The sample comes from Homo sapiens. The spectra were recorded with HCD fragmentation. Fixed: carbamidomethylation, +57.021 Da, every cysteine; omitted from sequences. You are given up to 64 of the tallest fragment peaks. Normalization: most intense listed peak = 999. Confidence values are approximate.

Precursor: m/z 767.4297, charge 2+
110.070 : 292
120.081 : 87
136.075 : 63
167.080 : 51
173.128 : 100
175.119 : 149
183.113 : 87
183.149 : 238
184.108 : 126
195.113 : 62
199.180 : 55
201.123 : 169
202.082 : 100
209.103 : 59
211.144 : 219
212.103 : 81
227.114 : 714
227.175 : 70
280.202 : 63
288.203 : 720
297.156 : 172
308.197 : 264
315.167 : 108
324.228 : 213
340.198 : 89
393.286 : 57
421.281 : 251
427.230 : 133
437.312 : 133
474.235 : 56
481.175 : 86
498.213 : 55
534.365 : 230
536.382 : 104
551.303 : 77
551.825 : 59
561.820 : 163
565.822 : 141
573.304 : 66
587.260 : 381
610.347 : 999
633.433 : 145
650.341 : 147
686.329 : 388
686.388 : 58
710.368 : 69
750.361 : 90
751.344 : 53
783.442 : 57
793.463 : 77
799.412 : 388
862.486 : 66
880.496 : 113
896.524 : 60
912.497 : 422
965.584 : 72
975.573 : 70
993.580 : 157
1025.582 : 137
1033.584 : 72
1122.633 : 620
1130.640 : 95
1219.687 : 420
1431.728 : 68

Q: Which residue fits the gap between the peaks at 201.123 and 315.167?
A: The residue mass of asparagine (N) is 114.043, which matches the gap of 114.044.

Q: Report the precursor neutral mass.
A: It is 1532.845 Da, since (m/z − 1.00728) × 2 gives that value.

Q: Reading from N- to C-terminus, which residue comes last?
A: Alanine (A)

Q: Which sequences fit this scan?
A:
#1 ISNPPILLVCSLHA (99%)

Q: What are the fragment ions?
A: imm H 110.07; a2 173.13; b2-H2O 183.11; internal-PI-CO 183.15; internal-NP-CO 184.11; internal-PP 195.11; internal-IL-CO 199.18; b2 201.12; internal-SN 202.08; y2-H2O 209.10; internal-PI 211.14; internal-NP 212.10; y2 227.11; internal-IL 227.18; b3-H2O 297.16; internal-PPI 308.20; b3 315.17; internal-PIL 324.23; y3 340.20; internal-PPIL 421.28; y4 427.23; internal-PILL 437.31; internal-CSLH 498.21; internal-PPILL 534.37; internal-PILLV 536.38; y10²⁺ 561.82; y5 587.26; y11²⁺ 610.35; internal-PPILLV 633.43; y6 686.33; y7 799.41; y8 912.50; y9 1025.58; y10 1122.63; y11 1219.69

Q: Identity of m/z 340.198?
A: That peak, m/z 340.198, is y3: the last 3 residues (LHA), charge 1+.

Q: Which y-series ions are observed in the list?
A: y2, y3, y4, y5, y6, y7, y8, y9, y10 and y11.

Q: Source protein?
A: Kynureninase (KYNU, Q16719), residues 331 to 344.

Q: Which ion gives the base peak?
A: The annotation at m/z 610.347 is y11²⁺, which stands for the last 11 residues (PPILLVCSLHA), charge 2+.